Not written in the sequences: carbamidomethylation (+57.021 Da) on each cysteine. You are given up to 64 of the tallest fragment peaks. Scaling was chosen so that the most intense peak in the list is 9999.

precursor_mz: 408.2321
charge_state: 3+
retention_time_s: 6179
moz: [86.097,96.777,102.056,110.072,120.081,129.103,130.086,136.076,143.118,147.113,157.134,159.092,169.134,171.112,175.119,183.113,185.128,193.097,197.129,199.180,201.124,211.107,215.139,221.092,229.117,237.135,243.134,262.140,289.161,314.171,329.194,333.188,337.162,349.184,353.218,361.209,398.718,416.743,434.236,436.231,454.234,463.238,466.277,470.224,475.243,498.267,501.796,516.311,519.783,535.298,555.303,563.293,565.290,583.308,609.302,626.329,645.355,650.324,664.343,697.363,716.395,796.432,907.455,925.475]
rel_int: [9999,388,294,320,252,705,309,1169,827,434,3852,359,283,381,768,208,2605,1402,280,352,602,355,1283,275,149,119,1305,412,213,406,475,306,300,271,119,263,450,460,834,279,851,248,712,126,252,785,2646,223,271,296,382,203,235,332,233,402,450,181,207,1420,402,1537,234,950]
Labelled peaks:
mz,ion
86.097,immonium L/I
102.056,immonium E
110.072,immonium H
129.103,y1-H2O
130.086,y1-NH3
143.118,int. VA-CO
147.113,y1
157.134,a2
171.112,int. VA
185.128,b2
201.124,int. EV-CO
211.107,int. EV-H2O
215.139,int. LE-CO
229.117,int. EV
237.135,int. HV
243.134,int. LE
262.140,y2
314.171,int. ALE
337.162,int. AQH
349.184,y6++
361.209,y3
398.718,y7++
436.231,int. VAQH
454.234,y8-H2O++
463.238,y8++
498.267,y4
519.783,y9++
555.303,y10++
609.302,y5-NH3
626.329,y5
697.363,y6
796.432,y7
907.455,y8-H2O
925.475,y8
Match: IALEVAQHVDK, 99%
Molecular formula: C54H91N15O17
Calculated monoisotopic mass: 1221.6717 Da
Matched intensity: 70%
Cleavages seen: 10 of 10
Neutral mass: 1221.674 Da
Order not shown by the fragments: none

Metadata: Protease: trypsin. Setup: Q Exactive, HCD.